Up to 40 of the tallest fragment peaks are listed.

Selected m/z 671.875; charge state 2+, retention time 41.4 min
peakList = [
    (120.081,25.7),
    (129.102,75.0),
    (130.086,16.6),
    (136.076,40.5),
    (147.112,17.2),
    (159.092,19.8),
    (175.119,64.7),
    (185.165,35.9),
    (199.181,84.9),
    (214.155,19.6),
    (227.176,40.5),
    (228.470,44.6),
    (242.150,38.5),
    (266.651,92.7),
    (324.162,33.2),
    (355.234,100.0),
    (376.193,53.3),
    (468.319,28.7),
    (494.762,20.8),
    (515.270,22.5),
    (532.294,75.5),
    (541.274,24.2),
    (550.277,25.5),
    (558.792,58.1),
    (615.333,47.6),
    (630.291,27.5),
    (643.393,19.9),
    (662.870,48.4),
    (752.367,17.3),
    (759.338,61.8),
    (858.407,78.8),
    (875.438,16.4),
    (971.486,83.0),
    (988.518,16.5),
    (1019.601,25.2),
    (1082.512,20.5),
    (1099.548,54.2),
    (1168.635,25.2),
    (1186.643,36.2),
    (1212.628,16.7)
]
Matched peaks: y1 +R 175.119, y4 +GSG 376.193, y5 +R 532.294, y6^2 +D 324.162, y8 +VE 875.438, y9 +L 988.518, y9^2 494.762, y10^2 +Q 558.792, y11^2 +L 615.333, b2 +LL 227.176, b3 +Q 355.234, b4 +L 468.319, b11 1168.635, y5-NH3 515.270, y6-NH3 630.291, y7-NH3 759.338, y8-NH3 858.407, y9-NH3 971.486, y10-NH3 1099.548, y10-NH3^2 550.277, y11-NH3 1212.628, a2 199.181, precursor-H2O^2 662.870, internal LQ-CO 214.155, internal LQ 242.150
Best hit: LLQLVEDRGSGR (confidence 99%)
PTMs: none
Molecular formula: C56H99N19O19
Calculated mass: 1341.7365 Da
Share of listed intensity explained: 69%
Bond coverage: 8 of 11
Protein match: Probable ATP-dependent RNA helicase DDX5 (DDX5, P17844)
Protein positions: 471-482
Order not shown by the fragments: V5-E6, G9-G11

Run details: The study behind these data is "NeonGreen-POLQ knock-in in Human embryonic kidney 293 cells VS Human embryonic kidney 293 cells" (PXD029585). Material from Homo sapiens was analysed. Sample conditions: strain: HEK-293T; material: nuclear extract; extract: mNeonGreen-Trap immunoprecipitation. Digestion enzyme: trypsin. Fragmentation was carried out by HCD, with Orbitrap Exploris 480 as the instrument.